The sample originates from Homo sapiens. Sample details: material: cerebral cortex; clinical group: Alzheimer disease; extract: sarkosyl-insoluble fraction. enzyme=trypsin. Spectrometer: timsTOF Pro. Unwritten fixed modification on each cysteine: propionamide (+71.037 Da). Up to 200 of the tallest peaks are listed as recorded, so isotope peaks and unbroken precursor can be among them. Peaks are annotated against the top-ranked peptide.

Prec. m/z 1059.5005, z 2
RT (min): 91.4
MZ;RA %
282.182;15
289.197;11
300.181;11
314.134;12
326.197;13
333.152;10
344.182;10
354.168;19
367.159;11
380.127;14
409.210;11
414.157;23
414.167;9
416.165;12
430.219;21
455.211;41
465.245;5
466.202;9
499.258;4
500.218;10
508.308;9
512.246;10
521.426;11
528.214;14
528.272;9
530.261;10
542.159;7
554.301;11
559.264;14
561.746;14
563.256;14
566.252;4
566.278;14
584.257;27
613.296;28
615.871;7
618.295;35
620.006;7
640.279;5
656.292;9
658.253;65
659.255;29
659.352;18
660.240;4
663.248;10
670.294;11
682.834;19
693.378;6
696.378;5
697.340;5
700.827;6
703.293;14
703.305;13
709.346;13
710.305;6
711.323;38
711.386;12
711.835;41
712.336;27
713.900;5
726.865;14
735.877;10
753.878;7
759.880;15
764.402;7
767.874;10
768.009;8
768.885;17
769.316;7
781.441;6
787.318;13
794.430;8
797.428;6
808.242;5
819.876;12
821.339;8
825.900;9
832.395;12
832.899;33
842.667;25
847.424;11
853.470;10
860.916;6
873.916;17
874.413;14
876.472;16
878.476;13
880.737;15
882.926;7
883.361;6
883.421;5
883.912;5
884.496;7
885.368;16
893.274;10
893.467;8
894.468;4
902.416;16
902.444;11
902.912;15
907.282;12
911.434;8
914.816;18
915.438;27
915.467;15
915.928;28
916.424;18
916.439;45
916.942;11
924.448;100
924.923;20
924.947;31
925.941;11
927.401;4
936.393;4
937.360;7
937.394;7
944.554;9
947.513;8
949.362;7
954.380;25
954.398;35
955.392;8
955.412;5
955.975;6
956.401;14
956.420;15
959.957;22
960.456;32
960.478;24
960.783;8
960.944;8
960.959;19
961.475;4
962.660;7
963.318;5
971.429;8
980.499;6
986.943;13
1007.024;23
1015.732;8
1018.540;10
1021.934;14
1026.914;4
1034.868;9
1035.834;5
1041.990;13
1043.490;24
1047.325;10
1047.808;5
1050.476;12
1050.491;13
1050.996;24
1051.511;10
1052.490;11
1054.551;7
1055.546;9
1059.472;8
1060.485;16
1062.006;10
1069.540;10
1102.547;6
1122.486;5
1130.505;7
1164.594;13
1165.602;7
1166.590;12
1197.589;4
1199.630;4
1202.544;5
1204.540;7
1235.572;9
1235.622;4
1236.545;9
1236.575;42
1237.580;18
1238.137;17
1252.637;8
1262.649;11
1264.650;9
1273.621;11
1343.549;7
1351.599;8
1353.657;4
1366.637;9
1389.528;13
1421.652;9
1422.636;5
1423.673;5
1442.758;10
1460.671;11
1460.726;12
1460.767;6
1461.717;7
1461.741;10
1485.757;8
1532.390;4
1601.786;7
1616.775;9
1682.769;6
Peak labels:
* 658.25 = b6
* 455.21 = y4
* 954.40 = b9
* 659.26 = b6 M+1
* 584.26 = y5
* 1051.00 = parent-NH3²⁺
* 354.17 = y3
* 1050.49 = parent-H2O²⁺
* 1164.59 = y10
* 1460.73 = y13
* 1461.74 = y13 M+1
* 1442.76 = y13-H2O
* 414.17 = b4
* 1235.57 = b12
* 1421.65 = b13
* 937.36 = b9-NH3
* 1165.60 = y10 M+1
* 883.36 = b8
* 1122.49 = b11
* 697.34 = y6
* 936.39 = b9-H2O
* 1235.62 = y11
* 566.25 = y5-H2O
Peptide call: NPSDPM(+15.99)PQAPALWIETTAY - 75%; alternatively NPSDP(+15.99)MPQAPALWIETTAY - 10%; alternatively anything else - 15%